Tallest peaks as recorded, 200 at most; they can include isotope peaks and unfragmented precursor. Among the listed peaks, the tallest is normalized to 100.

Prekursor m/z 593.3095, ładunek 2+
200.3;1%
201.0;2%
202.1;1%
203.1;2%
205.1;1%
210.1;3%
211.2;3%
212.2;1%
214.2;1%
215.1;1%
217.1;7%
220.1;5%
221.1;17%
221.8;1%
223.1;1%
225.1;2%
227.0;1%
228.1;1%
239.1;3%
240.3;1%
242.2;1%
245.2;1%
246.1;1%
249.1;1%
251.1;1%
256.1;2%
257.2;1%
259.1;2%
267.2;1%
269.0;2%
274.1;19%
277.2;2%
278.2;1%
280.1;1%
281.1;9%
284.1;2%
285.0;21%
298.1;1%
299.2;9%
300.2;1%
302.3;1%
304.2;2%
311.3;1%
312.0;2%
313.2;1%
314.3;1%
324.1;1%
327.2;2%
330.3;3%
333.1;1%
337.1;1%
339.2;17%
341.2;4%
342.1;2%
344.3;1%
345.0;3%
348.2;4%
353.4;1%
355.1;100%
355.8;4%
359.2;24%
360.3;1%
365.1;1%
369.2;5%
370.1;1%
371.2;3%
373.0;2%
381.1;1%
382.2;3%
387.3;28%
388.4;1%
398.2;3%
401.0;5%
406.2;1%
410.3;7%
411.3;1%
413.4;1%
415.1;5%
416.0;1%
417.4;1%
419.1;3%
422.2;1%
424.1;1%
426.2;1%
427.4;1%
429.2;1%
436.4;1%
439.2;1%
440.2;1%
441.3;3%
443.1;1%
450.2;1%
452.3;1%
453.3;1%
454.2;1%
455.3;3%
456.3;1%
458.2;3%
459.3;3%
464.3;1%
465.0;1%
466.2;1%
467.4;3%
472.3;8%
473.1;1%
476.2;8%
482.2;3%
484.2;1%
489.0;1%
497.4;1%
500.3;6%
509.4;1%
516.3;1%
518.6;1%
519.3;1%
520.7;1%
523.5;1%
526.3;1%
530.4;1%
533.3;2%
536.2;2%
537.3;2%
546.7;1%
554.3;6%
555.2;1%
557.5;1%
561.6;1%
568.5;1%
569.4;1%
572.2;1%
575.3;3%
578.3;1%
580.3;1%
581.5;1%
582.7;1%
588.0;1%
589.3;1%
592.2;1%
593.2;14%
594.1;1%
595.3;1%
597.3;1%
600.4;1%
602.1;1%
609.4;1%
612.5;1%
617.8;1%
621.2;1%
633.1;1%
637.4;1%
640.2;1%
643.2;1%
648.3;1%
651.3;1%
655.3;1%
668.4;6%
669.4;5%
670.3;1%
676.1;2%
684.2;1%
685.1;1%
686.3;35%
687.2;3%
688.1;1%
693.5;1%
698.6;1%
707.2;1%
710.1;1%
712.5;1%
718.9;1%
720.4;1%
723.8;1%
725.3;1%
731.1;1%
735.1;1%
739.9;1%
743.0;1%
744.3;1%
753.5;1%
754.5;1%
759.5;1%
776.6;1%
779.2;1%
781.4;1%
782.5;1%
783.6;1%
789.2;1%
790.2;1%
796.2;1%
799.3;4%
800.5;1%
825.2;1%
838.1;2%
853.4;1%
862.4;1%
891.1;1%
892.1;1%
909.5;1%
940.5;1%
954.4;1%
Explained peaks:
m/z 220.1: y2 +SN
m/z 277.2: y3 +G
m/z 348.2: y4 +A
m/z 476.2: y5 +Q
m/z 686.3: y7 +PI
m/z 217.1: b2 +SE
m/z 274.1: b3 +G
m/z 387.3: b4 +I
m/z 500.3: b5 +I
m/z 259.1: y3-H2O
m/z 458.2: y5-H2O
m/z 668.4: y7-H2O
m/z 369.2: b4-H2O
m/z 482.2: b5-H2O
m/z 359.2: a4
m/z 472.3: a5
m/z 370.1: b4-H2O M+1
m/z 388.4: b4 M+1
m/z 687.2: y7 M+1
Top hit: SEGIIPIQAGSN
Estimated confidence: confident
Monoisotopic mass: 1184.6037 Da
Error: +0.6 ppm
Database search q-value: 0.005
Source protein: Calponin-like protein OV9M (clik-1, Q23050)
Location: 99-110
Organism: Caenorhabditis elegans
Precursor neutral mass: 1184.604 Da
Cleavage: one end was not made by the enzyme

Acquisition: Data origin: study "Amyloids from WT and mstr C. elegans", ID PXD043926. The sample was sourced from Caenorhabditis elegans. Conditions of this sample: strain: N2; genotype: wild type; material: whole worms; time: young adult; extract: amyloid enrichment (water-recovered, NaCl-precipitated insoluble fraction). Cleaved with trypsin. Acquired on Orbitrap Fusion Lumos with HCD. MS2 resolution: low (0.5 m/z tolerance).